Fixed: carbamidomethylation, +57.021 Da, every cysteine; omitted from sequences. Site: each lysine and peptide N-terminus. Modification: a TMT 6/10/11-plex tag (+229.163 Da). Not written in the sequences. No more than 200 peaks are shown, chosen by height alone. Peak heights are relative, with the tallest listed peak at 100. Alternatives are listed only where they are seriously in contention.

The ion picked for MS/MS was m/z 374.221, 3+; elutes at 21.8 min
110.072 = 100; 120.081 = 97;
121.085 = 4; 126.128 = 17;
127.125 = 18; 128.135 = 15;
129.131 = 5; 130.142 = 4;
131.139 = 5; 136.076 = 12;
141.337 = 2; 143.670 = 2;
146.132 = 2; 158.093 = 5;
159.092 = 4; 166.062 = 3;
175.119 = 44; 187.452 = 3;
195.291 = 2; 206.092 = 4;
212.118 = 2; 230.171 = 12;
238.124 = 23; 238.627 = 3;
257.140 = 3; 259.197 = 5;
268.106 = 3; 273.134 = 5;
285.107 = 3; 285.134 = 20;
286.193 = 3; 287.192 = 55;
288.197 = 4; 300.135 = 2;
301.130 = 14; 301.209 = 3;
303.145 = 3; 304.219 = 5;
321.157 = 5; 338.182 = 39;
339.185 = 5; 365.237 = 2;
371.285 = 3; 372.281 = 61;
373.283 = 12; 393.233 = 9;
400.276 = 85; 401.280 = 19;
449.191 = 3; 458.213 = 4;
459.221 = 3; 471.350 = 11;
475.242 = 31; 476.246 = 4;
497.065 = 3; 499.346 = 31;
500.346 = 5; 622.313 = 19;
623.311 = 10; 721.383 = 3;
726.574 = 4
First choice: GIVFHYR, probability 0.99
Calculated mass: 1119.6392 Da
Bonds covered: 6 of 6
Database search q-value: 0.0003
Observed mass: 1119.641 Da
Fragment matches: 175.119 -> y1 | 338.182 -> y2 | 475.242 -> y3 | 238.124 -> y3^2+ | 622.313 -> y4 | 721.383 -> y5 | 287.192 -> b1 | 400.276 -> b2 | 499.346 -> b3 | 158.093 -> y1-NH3 | 321.157 -> y2-NH3 | 458.213 -> y3-NH3 | 303.145 -> y4-NH3^2+ | 259.197 -> a1 | 372.281 -> a2 | 471.350 -> a3 | 257.140 -> FH-CO internal | 273.134 -> HY-CO internal | 285.134 -> FH internal | 301.130 -> HY internal | 110.072 -> Imm-H | 120.081 -> Imm-F | 136.076 -> Imm-Y | 230.171 -> cleaved tag | 126.128 -> tag reporter | 127.125 -> tag reporter | 128.135 -> tag reporter | 129.131 -> tag reporter | 130.142 -> tag reporter | 131.139 -> tag reporter | 121.085 -> Imm-F 13C | 238.627 -> y3^2+ 13C | 288.197 -> b1 13C | 339.185 -> y2 13C | 373.283 -> a2 13C | 401.280 -> b2 13C | 459.221 -> y3-NH3 13C | 476.246 -> y3 13C | 500.346 -> b3 13C | 623.311 -> y4 13C

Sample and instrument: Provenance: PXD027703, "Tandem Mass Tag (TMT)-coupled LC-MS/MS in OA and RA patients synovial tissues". The sample originates from Homo sapiens. The sample: run type: fraction series; material: synovial tissue; mixed groups: rheumatoid arthritis pools and osteoarthritis pools; extract: high pH reversed-phase peptide fraction. Proteins were subjected to digestion with trypsin. Note that the data were acquired on Q Exactive with HCD fragmentation.